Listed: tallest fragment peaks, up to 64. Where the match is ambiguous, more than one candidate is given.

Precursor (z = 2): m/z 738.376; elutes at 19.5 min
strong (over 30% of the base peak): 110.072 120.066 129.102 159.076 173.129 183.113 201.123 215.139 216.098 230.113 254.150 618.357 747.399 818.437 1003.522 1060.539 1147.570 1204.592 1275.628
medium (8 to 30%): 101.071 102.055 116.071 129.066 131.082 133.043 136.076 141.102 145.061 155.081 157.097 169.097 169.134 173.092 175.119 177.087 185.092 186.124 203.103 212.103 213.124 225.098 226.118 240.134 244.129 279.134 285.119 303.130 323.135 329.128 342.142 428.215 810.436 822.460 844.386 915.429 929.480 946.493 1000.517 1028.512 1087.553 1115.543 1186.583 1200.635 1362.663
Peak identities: 120.066 (y1 +T) | 177.087 (y2 +G) | 618.357 (y6) | 747.399 (y7 +E) | 818.437 (y8 +A) | 946.493 (y9 +Q) | 1003.522 (y10 +G) | 1060.539 (y11 +G) | 1147.570 (y12 +S) | 1204.592 (y13 +G) | 1275.628 (y14 +A) | 1362.663 (y15 +S) | 201.123 (b2 +IS) | 1115.543 (b12) | 102.055 (y1-H2O) | 159.076 (y2-H2O) | 230.113 (y3-H2O) | 1186.583 (y13-H2O) | 183.113 (b2-H2O) | 254.150 (b3-H2O) | 173.129 (a2) | 1087.553 (a12) | 129.066 (int. AG) | 145.061 (int. GS) | 215.139 (int. TI) | 216.098 (int. SAG) | 303.130 (int. SAGS) | 101.071 (Imm-Q)
Assignment: ISAGSGGQAERTIAGT (98%)
Modifications: none
Elemental formula: C59H102N20O24
Theoretical neutral mass: 1474.7376 Da
Bonds covered: 13 of 15
Protein match: Apolipoprotein L3 (APOL3, O95236)
Position in protein: 314-329
Taxon: Homo sapiens
Neutral mass: 1474.737 Da
Stretches of unproven order: R11-T12, I13-A14

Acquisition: The specimen is from Homo sapiens. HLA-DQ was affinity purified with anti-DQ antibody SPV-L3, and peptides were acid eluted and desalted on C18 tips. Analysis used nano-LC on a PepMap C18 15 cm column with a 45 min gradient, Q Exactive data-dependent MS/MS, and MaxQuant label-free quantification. The sample: strain: EBV-transformed B-lymphoblastoid cell line; material: cells; medium: RPMI with 10% fetal calf serum; extract: HLA-DQ bound peptides, anti-DQ affinity purification and acid elution; method: nano-LC C18, Q Exactive data-dependent acquisition, positive mode. Fragmentation type: HCD.